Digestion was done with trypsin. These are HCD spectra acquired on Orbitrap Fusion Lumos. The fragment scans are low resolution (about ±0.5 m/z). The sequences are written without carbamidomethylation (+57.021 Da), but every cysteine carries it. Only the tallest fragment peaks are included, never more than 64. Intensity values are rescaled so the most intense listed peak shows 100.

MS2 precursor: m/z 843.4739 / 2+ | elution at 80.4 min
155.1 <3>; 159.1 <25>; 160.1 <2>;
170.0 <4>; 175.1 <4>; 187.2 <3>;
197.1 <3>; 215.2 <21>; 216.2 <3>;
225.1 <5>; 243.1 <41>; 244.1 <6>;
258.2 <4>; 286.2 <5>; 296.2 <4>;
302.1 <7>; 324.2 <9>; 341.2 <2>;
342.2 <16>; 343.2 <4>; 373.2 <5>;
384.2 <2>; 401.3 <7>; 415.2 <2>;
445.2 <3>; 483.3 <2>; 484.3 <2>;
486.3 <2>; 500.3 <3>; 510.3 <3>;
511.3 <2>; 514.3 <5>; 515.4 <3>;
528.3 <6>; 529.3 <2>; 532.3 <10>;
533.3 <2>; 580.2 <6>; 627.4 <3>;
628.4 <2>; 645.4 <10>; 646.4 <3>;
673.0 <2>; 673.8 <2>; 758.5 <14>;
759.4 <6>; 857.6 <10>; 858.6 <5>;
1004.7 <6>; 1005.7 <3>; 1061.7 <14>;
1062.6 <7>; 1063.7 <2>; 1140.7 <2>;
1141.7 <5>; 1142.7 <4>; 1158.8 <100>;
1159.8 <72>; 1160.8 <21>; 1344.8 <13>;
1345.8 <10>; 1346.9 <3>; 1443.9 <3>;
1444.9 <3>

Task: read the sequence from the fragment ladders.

Converting the precursor at m/z 843.4739 (2+) to neutral mass gives 1684.933 Da.

y ladder (C-terminus first), start = water + proton (19.018):
y1 175.1: +156.1 = R
y? 445.2: +270.1 = possibly N + R (order not shown)
y? 532.3: +87.1 = S
y? 645.4: +113.1 = L/I
y? 758.5: +113.1 = L/I
y? 857.6: +99.1 = V
y? 1004.7: +147.1 = F
y? 1061.7: +57.0 = G
y? 1158.8: +97.1 = P
y? 1344.8: +186.0 = W
y? 1443.9: +99.1 = V
MH+ - last y ion: 242.0 = possibly E + L/I, or K/Q + N (order not shown)

Beginning at a proton (1.007), read the b ions from the N-terminus:
b2 243.1: +242.1 = possibly E + L/I, or K/Q + N (order not shown)
b3 342.2: +99.1 = V
b4 528.3: +186.1 = W

What the steps support is (242.1 Da)VWPGFVLLS(270.1 Da)R; they leave the rest open. Any L could be I.

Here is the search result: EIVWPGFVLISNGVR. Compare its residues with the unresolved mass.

242.1 Da is EI, whose residues add up to 242.127.
270.1 Da is NGV, whose residues add up to 270.133.
Its calculated mass is 1684.930 Da, and the precursor gives 1684.933.

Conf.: 99%
Fragment annotation:
  175.1 y1
  445.2 y4
  532.3 y5
  645.4 y6
  758.5 y7
  857.6 y8
  1004.7 y9
  1061.7 y10
  1158.8 y11
  1344.8 y12
  673.0 y12²⁺
  1443.9 y13
  243.1 b2
  342.2 b3
  528.3 b4
  514.3 y5-H2O
  627.4 y6-H2O
  1140.7 y11-H2O
  1141.7 y11-NH3
  225.1 b2-H2O
  324.2 b3-H2O
  510.3 b4-H2O
  215.2 a2
  500.3 a4
  159.1 imm. W
  529.3 b4+i
  533.3 y5+i
  646.4 y6+i
  759.4 y7+i
  858.6 y8+i
  1005.7 y9+i
  1062.6 y10+i
  1142.7 y11-NH3+i
  1159.8 y11+i
  1345.8 y12+i
  1444.9 y13+i